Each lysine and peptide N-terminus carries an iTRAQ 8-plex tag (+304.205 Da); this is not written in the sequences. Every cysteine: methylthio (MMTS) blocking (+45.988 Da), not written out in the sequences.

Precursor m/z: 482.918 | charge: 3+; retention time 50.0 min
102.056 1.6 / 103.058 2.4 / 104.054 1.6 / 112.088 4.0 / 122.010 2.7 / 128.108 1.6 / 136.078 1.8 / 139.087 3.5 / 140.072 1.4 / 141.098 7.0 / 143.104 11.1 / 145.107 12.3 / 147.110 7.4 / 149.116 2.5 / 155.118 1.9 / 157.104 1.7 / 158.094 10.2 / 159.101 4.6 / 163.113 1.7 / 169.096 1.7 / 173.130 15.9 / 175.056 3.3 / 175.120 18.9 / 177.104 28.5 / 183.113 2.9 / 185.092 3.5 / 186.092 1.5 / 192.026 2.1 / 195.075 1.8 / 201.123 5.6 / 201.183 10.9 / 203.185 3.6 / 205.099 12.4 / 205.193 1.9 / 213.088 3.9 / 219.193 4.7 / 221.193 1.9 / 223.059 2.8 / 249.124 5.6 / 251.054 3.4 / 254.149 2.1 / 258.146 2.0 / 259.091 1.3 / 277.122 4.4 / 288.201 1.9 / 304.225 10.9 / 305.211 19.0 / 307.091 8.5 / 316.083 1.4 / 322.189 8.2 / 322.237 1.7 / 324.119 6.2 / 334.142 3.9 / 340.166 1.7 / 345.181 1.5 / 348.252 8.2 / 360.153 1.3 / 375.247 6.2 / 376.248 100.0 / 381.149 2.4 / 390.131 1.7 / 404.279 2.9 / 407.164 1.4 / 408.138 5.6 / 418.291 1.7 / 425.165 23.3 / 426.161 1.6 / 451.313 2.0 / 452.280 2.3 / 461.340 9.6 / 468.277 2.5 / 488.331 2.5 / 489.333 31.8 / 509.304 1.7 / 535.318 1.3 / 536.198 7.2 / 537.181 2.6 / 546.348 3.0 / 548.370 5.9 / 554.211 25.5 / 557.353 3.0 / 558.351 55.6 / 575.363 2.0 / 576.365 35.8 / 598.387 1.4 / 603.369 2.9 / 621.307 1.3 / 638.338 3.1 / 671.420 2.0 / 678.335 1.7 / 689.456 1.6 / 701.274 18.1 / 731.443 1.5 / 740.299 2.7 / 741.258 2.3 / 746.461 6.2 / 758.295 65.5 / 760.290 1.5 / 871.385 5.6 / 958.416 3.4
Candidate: ALSIGFETCR
Confidence: very strong
Modifications: only the fixed ones
Elemental formula: C55[13C]7H103N16[15N]O18S2
Theoretical neutral mass: 1445.7314 Da
Share of listed intensity explained: 74%
Labelled peaks: imm(E) 102.056, imm(R-NH3) 112.088, y1-NH3 158.094, LS-CO internal 173.130, y1 175.120, GF-CO internal 177.104, LS-H2O internal 183.113, LS internal 201.123, GF internal 205.099, y3 2+ 213.088, TC-CO internal 223.059, TC internal 251.054, SIG internal 258.146, whole tag 305.211, y2-NH3 307.091, y2 324.119, GFE internal 334.142, a1 348.252, b1 376.248, y3-NH3 408.138, y3 425.165, a2 461.340, b2 489.333, y4-H2O 536.198, y4-NH3 537.181, a3 548.370, y4 554.211, b3-H2O 558.351, b3 576.365, b4 689.456, y5 701.274, y6-H2O 740.299, y6-NH3 741.258, b5 746.461, y6 758.295, y7 871.385, y8 958.416

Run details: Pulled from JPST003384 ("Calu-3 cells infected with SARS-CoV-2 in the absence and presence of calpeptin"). Taxon: Homo sapiens. Conditions of this sample: strain: Calu-3; material: cells. The digest was prepared with trypsin. MS/MS acquired on TripleTOF 5600.